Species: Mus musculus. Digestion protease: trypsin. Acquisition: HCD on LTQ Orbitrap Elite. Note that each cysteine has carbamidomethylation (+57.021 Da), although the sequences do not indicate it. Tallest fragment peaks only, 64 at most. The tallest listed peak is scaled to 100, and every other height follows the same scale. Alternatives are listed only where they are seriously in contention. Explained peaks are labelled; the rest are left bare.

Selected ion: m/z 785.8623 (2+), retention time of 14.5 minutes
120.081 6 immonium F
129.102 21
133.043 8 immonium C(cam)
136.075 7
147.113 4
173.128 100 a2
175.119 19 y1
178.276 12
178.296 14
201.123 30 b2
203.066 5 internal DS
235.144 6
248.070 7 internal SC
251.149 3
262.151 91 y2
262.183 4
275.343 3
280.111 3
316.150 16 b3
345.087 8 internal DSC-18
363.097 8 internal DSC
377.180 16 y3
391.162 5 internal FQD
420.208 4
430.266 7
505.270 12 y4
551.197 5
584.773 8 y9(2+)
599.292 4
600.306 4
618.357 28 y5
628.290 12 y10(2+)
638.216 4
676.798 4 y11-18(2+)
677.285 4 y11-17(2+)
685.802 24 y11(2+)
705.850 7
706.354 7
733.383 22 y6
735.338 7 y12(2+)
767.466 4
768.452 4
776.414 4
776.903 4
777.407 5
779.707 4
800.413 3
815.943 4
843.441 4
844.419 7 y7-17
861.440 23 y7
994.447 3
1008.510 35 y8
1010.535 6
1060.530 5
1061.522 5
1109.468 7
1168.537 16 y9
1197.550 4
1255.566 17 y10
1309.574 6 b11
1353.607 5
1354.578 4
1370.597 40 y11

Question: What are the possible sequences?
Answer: TVDSCFQDLKDSR
Match confidence: near certain

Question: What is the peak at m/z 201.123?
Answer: The ion b2 gives the peak at m/z 201.123; it corresponds to the first 2 residues (TV), charge 1+.